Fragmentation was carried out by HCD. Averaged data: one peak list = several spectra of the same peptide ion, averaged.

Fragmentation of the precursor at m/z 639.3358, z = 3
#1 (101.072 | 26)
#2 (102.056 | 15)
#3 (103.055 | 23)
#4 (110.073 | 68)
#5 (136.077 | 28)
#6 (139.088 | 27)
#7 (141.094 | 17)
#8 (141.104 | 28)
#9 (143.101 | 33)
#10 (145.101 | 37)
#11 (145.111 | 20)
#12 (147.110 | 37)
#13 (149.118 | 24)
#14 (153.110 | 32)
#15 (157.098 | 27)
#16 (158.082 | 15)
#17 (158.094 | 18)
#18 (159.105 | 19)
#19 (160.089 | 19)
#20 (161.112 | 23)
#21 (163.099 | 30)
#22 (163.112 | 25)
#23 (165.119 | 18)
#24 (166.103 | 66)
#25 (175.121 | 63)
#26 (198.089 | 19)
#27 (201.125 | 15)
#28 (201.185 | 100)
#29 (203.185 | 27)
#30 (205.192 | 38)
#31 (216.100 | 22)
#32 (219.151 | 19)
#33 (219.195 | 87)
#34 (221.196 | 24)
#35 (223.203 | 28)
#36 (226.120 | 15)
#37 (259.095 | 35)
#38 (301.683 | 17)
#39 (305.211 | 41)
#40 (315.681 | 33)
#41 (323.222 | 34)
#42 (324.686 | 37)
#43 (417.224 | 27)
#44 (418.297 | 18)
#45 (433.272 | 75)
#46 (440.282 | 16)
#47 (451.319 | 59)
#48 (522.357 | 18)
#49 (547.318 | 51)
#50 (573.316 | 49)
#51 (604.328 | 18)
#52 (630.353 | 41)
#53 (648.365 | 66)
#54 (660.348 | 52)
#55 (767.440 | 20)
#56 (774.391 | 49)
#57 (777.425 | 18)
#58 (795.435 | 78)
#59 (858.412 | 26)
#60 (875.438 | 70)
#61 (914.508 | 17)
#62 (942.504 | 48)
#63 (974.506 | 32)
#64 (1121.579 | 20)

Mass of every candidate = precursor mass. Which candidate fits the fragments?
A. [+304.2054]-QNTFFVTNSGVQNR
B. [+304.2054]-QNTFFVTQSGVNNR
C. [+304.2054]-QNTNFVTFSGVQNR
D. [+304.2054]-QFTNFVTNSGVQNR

A, namely [+304.2054]-QNTFFVTNSGVQNR. b and y ions matched: 13 for A, 10 for B, 7 for C and 11 for D.

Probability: 0.99
Marked peaks:
101.072 imm Q
158.094 y(1)-NH3
175.121 y(1)
305.211 tag ion
417.224 y(3)
433.272 b(1)
547.318 b(2)
573.316 y(5)
630.353 b(3)-H2O
648.365 b(3)
660.348 y(6)
767.440 a(4)
774.391 y(7)
777.425 b(4)-H2O
795.435 b(4)
858.412 y(8)-NH3
875.438 y(8)
914.508 a(5)
942.504 b(5)
974.506 y(9)
1121.579 y(10)